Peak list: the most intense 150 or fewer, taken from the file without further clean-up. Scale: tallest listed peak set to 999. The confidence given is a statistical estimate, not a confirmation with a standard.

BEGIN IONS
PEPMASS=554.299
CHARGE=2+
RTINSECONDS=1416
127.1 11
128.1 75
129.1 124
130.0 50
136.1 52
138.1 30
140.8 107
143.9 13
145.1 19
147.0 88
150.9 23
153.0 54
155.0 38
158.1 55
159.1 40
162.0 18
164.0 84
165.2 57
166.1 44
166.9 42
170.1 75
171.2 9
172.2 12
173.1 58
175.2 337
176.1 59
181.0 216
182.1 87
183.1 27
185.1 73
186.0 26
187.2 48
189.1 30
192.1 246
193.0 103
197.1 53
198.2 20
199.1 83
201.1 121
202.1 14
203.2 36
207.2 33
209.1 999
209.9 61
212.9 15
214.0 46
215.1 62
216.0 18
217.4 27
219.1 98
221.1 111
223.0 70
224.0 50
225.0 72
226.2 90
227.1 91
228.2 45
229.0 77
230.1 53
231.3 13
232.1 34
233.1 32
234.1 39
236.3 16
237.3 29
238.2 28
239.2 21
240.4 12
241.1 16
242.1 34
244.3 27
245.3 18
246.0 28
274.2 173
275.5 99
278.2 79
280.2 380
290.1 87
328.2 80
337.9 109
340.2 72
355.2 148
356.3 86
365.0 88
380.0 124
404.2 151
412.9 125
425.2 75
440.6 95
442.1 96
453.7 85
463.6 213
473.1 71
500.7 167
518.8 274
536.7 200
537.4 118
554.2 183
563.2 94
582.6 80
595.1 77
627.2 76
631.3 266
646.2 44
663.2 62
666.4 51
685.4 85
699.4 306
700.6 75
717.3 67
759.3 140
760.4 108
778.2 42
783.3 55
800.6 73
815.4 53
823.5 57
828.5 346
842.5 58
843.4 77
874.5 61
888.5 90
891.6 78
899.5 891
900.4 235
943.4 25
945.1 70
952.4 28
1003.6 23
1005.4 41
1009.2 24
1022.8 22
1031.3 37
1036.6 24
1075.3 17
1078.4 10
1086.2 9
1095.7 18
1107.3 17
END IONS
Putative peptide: AHAESGLPVAR [0.99]
PTMs: none
Calculated monoisotopic mass: 1106.5833 Da
Intensity explained: 34%
Bonds covered: 6 of 10
Order taken from the database: S5-L7, P8-A10
What each peak is:
mz,ion
158.1,y1-NH3+
175.2,y1+
181.0,a2+
209.1,b2+
280.2,b3+
328.2,y3-NH3+
518.8,y10++
537.4,y5-H2O+
666.4,b7+
699.4,y7+
828.5,y8+
899.5,y9+
900.4,y9+ isotope
1036.6,y10+

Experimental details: Sample origin: Mycolicibacterium smegmatis. The protein sample was treated with trypsin for digestion. The peptides were measured on Orbitrap Fusion. Expect fragment mass errors of up to 0.5 m/z.